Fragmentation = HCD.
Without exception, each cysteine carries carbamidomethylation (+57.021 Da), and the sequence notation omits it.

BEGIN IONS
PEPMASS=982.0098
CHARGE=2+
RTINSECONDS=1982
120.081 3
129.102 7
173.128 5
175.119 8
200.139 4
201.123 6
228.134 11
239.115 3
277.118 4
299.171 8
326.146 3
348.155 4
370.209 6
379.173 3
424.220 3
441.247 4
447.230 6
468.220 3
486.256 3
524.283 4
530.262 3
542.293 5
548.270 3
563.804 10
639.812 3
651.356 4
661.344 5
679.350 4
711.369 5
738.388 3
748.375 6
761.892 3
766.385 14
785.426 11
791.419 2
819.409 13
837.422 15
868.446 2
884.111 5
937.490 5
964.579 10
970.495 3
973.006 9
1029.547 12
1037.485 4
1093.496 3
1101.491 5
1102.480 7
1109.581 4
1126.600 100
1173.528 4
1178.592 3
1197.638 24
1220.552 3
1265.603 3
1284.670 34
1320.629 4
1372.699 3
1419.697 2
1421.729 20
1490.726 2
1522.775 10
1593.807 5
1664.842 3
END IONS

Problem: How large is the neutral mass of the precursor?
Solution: 1962.005 Da; that is (m/z − 1.00728) times 2.

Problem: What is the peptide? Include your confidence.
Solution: NLAAATHSAPPFPAAVGSQR (confidence 99%)

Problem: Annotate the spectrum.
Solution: imm F = 120.081, y1 = 175.119, a2 = 200.139, b2 = 228.134, int(TH) = 239.115, b3 = 299.171, int(THS) = 326.146, b4 = 370.209, b5-NH3 = 424.220, b5 = 441.247, y4 = 447.230, b6-H2O = 524.283, b6 = 542.293, y11++ = 563.804, a7 = 651.356, b7-H2O = 661.344, b7 = 679.350, y14++ = 711.369, a8 = 738.388, b8-H2O = 748.375, y15++ = 761.892, b8 = 766.385, y8 = 785.426, b9-H2O = 819.409, b9 = 837.422, y18++ = 868.446, prec-H2O++ = 973.006, y10 = 1029.547, y11-NH3 = 1109.581, y11 = 1126.600, b12 = 1178.592, y12 = 1197.638, y13 = 1284.670, y14 = 1421.729, y15 = 1522.775, y16 = 1593.807, y17 = 1664.842

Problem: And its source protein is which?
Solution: PH and SEC7 domain-containing protein 4 (PSD4, Q8NDX1), residues 888 to 907.

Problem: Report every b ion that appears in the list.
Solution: b2, b3, b4, b5, b6, b7, b8, b9 and b12.